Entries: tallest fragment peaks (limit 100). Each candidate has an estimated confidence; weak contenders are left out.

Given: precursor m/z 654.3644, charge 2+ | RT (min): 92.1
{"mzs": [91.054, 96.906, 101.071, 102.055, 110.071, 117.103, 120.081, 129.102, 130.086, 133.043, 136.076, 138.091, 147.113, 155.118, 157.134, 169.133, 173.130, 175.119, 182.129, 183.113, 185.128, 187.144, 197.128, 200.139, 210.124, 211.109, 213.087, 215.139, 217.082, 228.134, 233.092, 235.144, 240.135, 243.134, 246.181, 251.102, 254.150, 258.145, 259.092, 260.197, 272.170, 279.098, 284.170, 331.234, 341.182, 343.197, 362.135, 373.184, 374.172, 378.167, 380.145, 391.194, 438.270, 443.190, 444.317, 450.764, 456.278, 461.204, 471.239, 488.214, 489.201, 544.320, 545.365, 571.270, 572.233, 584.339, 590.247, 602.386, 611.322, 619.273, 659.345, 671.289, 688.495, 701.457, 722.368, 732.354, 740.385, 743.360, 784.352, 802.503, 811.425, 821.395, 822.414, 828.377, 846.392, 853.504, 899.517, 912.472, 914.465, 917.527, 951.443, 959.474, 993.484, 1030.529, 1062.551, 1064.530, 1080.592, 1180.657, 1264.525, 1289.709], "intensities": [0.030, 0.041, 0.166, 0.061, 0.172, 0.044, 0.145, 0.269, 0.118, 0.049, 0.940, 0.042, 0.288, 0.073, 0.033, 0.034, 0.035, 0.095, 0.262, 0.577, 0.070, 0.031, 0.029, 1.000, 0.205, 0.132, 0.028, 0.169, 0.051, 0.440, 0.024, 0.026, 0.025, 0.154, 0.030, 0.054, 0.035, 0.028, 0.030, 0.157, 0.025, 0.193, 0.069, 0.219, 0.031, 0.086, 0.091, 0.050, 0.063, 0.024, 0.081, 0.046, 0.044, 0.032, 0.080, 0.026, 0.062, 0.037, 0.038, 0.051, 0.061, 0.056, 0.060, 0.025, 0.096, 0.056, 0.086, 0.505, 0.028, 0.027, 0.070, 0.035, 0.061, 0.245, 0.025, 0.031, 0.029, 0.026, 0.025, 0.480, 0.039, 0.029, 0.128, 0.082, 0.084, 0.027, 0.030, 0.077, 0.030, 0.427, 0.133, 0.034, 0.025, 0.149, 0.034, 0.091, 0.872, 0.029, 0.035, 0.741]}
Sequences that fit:
#1 QVYDTVGTIALK | 0.99
Mods: none | Error: +0.7 ppm | Backbone bonds with an ion: 10 of 11 | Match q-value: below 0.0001 | Source protein: Neurolysin, mitochondrial (Nln, P42676) | Neutral mass: 1306.714 Da | Order not fixed by the main ion series: Q1-V2
Annotation:
- y1, 147.11
- y2, 260.20
- y3, 331.23
- y4, 444.32
- y5, 545.37
- y6, 602.39
- y7, 701.46
- y8, 802.50
- y9, 917.53
- y10, 1080.59
- b2, 228.13
- b3, 391.19
- y1-H2O, 129.10
- y1-NH3, 130.09
- y9-H2O, 899.52
- b2-H2O, 210.12
- b2-NH3, 211.11
- b3-H2O, 373.18
- b3-NH3, 374.17
- b4-H2O, 488.21
- b4-NH3, 489.20
- b5-NH3, 590.25
- b8-H2O, 846.39
- b9-H2O, 959.47
- a1, 101.07
- a2, 200.14
- internal IA-CO, 157.13
- internal IA, 185.13
- internal TI-CO, 187.14
- internal TI-H2O, 197.13
- internal TI, 215.14
- internal DT, 217.08
- internal TVG-H2O, 240.14
- internal YD-CO, 251.10
- internal TVG, 258.15
- internal YD, 279.10
- internal GTIA, 343.20
- internal YDT-H2O, 362.14
- internal VYD, 378.17
- internal YDT, 380.15
- Y immonium, 136.08
Likely co-fragmented peptide: ELLEYDLQQR, 2+, precursor 653.84. Ions: y1 175.12, b2 243.13, y4 544.32, y5 659.35, y6 822.41, y8 1064.53

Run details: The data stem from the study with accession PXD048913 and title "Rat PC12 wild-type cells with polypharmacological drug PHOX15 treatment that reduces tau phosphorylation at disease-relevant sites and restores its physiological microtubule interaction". The sample originates from Rattus norvegicus. The digest was prepared with trypsin. Recorded on Q Exactive.